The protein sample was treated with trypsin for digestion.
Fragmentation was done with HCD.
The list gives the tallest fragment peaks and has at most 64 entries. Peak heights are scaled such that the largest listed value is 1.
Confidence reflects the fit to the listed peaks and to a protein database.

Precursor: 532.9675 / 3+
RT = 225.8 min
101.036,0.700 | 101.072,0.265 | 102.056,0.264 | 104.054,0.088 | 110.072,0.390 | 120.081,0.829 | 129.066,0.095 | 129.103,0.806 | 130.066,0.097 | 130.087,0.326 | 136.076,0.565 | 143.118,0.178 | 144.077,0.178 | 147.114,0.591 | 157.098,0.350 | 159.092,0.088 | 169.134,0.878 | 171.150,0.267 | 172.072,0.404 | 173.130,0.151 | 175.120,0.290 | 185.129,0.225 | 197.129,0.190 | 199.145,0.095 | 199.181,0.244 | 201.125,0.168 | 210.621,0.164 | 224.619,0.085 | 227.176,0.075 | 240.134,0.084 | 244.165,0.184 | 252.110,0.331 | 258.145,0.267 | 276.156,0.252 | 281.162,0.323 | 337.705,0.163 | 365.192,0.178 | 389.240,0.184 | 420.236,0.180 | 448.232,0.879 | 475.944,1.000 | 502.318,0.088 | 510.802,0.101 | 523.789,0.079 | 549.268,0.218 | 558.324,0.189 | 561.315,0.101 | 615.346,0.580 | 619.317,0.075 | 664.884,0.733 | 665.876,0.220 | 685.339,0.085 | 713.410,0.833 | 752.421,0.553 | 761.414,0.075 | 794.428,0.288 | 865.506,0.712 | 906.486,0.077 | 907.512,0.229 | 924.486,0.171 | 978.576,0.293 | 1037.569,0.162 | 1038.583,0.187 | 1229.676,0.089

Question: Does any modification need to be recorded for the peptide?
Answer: Yes. Modification list: carbamylation on the N-terminus.

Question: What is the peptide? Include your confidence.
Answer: [Carbamyl]-GAPVGGHILSYLLEK
How sure: 99%
Could also be: -

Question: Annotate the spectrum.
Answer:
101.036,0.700 [b1] | 101.072,0.265 [n/a] | 102.056,0.264 [imm(E)] | 104.054,0.088 [n/a] | 110.072,0.390 [imm(H)] | 120.081,0.829 [n/a] | 129.066,0.095 [n/a] | 129.103,0.806 [y1-H2O] | 130.066,0.097 [y2-NH3²⁺] | 130.087,0.326 [y1-NH3] | 136.076,0.565 [imm(Y)] | 143.118,0.178 [n/a] | 144.077,0.178 [a2] | 147.114,0.591 [y1] | 157.098,0.350 [internal-VG] | 159.092,0.088 [n/a] | 169.134,0.878 [internal-PV-CO] | 171.150,0.267 [n/a] | 172.072,0.404 [b2] | 173.130,0.151 [internal-LS-CO] | 175.120,0.290 [n/a] | 185.129,0.225 [n/a] | 197.129,0.190 [internal-PV] | 199.145,0.095 [n/a] | 199.181,0.244 [internal-IL-CO] | 201.125,0.168 [internal-LS] | 210.621,0.164 [n/a] | 224.619,0.085 [n/a] | 227.176,0.075 [internal-IL] | 240.134,0.084 [n/a] | 244.165,0.184 [n/a] | 252.110,0.331 [internal-GGH] | 258.145,0.267 [y2-H2O] | 276.156,0.252 [y2] | 281.162,0.323 [n/a] | 337.705,0.163 [n/a] | 365.192,0.178 [internal-GGHI] | 389.240,0.184 [y3] | 420.236,0.180 [n/a] | 448.232,0.879 [internal-PVGGH] | 475.944,1.000 [y13³⁺] | 502.318,0.088 [y4] | 510.802,0.101 [n/a] | 523.789,0.079 [n/a] | 549.268,0.218 [n/a] | 558.324,0.189 [y9²⁺] | 561.315,0.101 [internal-PVGGHI] | 615.346,0.580 [y11²⁺] | 619.317,0.075 [n/a] | 664.884,0.733 [y12²⁺] | 665.876,0.220 [n/a] | 685.339,0.085 [n/a] | 713.410,0.833 [y13²⁺] | 752.421,0.553 [y6] | 761.414,0.075 [n/a] | 794.428,0.288 [n/a] | 865.506,0.712 [y7] | 906.486,0.077 [n/a] | 907.512,0.229 [n/a] | 924.486,0.171 [n/a] | 978.576,0.293 [y8] | 1037.569,0.162 [n/a] | 1038.583,0.187 [n/a] | 1229.676,0.089 [y11]